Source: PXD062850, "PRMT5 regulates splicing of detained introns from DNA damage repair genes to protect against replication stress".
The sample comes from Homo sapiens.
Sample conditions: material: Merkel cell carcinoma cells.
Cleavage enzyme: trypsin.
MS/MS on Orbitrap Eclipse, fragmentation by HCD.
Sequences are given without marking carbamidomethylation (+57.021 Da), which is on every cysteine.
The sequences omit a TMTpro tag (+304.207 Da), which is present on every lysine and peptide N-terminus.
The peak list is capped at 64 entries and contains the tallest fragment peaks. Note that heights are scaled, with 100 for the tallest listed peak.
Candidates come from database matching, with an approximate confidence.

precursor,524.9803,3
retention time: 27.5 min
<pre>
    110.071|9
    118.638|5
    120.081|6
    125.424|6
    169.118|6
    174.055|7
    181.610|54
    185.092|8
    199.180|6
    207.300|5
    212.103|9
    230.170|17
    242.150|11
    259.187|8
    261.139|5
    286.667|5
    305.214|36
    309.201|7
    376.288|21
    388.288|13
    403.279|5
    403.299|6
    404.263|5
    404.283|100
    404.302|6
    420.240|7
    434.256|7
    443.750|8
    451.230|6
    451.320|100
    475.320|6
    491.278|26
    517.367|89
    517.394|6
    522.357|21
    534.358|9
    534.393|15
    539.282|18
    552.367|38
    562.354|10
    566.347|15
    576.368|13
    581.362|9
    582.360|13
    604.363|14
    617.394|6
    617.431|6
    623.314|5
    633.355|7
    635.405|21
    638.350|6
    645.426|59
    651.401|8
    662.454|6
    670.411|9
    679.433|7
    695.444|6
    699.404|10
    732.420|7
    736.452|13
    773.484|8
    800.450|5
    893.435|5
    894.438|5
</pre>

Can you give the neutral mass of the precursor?
From (m/z − 1.00728) × 3 we get 1571.919 Da.

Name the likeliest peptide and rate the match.
#1 VLQQTM[Oxidation]TK - near certain

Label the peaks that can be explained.
| m/z | ion |
|---|---|
| 242.150 | int(LQ) |
| 305.214 | tag ion |
| 376.288 | a1 |
| 404.283 | b1 |
| 451.320 | y1 |
| 517.367 | b2 |
| 534.358 | y2-H2O |
| 552.367 | y2 |
| 617.431 | a3 |
| 635.405 | y3-CH4SO |
| 645.426 | b3 |
| 699.404 | y3 |
| 736.452 | y4-CH4SO |
| 773.484 | b4 |
| 800.450 | y4 |

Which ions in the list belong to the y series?
y1, y2, y3 and y4.

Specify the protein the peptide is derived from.
Mitochondrial genome maintenance exonuclease 1 (MGME1, Q9BQP7), residues 136 to 143.

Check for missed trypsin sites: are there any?
Missed sites: 0.